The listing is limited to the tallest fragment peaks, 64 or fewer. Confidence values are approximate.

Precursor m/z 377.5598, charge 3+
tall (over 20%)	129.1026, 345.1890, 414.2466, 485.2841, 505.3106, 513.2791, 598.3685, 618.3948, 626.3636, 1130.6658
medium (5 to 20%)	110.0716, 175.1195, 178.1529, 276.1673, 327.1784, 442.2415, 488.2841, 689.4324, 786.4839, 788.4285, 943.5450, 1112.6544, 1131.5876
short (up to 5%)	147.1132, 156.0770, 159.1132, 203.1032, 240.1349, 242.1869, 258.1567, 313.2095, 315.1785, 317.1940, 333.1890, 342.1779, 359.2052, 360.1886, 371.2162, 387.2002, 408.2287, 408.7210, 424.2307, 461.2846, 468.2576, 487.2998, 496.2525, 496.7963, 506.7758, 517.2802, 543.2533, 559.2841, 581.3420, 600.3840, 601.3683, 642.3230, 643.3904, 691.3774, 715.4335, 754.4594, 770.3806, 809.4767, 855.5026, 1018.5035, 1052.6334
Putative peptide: RTSPALKTTR
Match confidence: 0.99
Precursor error: +0.7 ppm
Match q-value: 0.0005
Taxon: Homo sapiens
Observed mass: 1129.658 Da
Interpreted peaks:
175.1195 → y_1
276.1673 → y_2
505.3106 → y_4
618.3948 → y_5
689.4324 → y_6
786.4839 → y_7
258.1567 → b_2
345.1890 → b_3
442.2415 → b_4
513.2791 → b_5
626.3636 → b_6
754.4594 → b_7
855.5026 → b_8
359.2052 → y_3-H2O
360.1886 → y_3-NH3
487.2998 → y_4-H2O
488.2841 → y_4-NH3
600.3840 → y_5-H2O
601.3683 → y_5-NH3
327.1784 → b_3-H2O
424.2307 → b_4-H2O
496.2525 → b_5-NH3
317.1940 → a_3
414.2466 → a_4
485.2841 → a_5
598.3685 → a_6
1130.6658 → p
203.1032 → internal TT
242.1869 → internal LK

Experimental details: Biological source: Homo sapiens. HLA-I immunoprecipitation with W6/32 antibody, peptides eluted in 10% acetic acid, fractionated by RP-HPLC (odd/even pools), analysed on Ultimate 3000 RSLCnano with Fusion Lumos, C18 column, DDA, label-free. Sample conditions: strain: ECN90 beta-cell line; material: pancreatic beta cells; treatment: interferon-alpha; fraction: odd HPLC fractions pool. These peptides were analyzed without prior protease digestion.